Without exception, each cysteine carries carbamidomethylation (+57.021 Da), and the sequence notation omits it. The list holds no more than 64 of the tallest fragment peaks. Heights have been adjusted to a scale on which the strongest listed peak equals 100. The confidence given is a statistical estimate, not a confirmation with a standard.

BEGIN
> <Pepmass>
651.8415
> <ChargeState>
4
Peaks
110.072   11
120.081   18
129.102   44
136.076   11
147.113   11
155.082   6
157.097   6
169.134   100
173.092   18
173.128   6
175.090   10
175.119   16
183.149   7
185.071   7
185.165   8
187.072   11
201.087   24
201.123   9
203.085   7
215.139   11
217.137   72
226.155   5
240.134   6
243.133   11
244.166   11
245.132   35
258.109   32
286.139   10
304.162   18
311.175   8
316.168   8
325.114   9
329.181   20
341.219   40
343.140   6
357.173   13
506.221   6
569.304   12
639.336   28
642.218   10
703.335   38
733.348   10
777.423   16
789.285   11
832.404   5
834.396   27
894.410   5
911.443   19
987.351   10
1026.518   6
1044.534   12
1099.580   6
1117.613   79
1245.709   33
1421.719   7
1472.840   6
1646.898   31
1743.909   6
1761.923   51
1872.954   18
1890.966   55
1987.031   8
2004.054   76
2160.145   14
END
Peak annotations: 129.102 = y1-H2O, 147.113 = y1, 157.097 = internal GV, 173.092 = internal AE-CO, 175.090 = internal MA-CO, 187.072 = internal EG, 201.087 = internal AE, 203.085 = internal MA, 215.139 = internal LE-CO, 217.137 = a2, 226.155 = y2-H2O, 243.133 = internal LE, 244.166 = y2, 245.132 = b2, 258.109 = internal AEG, 286.139 = internal EGV, 316.168 = b3, 341.219 = y3, 777.423 = y7, 1117.613 = y10, 1245.709 = y11, 1472.840 = y13, 1646.898 = y15, 1743.909 = y16-H2O, 1761.923 = y16, 1872.954 = y17-H2O, 1890.966 = y17, 1987.031 = y18-NH3, 2004.054 = y18, 2160.145 = y20
Best candidate: LMAEGVLEDSSNIKPSRPPNQPPK
Certainty: 99%
Modified residues: none | Formula: C112H186N32O37S | Theoretical neutral mass: 2603.3377 Da | Precursor error: -0.3 ppm | Measured neutral mass: 2603.337 Da | Order not shown by the fragments: L1-M2, G5-V6, N12-I13, P15-R17, P18-Q21

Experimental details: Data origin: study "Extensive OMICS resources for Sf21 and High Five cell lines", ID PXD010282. Species listed for the study: Spodoptera frugiperda and Trichoplusia ni. Conditions of this sample: strain: Sf21; material: cells; extract: tryptic peptides, high pH reversed-phase prefractionated; method: MaxQuant Andromeda peak list, HCD FTMS. Digestion protease: trypsin. Fragments with a clear isotope pattern were recalculated as singly charged ions.